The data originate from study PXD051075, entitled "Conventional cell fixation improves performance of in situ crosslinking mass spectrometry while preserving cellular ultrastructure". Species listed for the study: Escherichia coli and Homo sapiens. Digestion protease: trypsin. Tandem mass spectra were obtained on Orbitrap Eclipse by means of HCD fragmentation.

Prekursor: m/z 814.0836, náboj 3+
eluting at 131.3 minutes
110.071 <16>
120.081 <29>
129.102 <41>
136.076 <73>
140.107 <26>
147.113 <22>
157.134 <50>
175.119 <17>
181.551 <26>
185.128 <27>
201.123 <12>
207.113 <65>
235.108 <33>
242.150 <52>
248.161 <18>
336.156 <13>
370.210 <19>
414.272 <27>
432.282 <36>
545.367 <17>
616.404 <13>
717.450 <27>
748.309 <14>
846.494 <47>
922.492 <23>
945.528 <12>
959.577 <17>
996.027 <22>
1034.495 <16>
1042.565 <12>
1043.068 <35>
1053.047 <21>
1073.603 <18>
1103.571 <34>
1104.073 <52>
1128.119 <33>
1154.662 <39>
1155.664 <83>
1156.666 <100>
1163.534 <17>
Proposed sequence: AYTNFDAERDALNIETAIK(+56.03)TK
Confidence: 0.90
Cleavages seen: 12 of 20
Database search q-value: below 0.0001
Explained peaks: immonium F 120.081; y1-H2O+ 129.102; immonium Y 136.076; y1+ 147.113; internal AL-CO 157.134; internal AL 185.128; a2+ 207.113; b2+ 235.108; y2+ 248.161; b3+ 336.156; y3-H2O+ 414.272; y3+ 432.282; y4+ 545.367; y5+ 616.404; y6+ 717.450; y7+ 846.494; y16++ 922.492; y8+ 959.577; y17++ 996.027; y18++ 1053.047; y19++ 1103.571; y19++ isotope 1104.073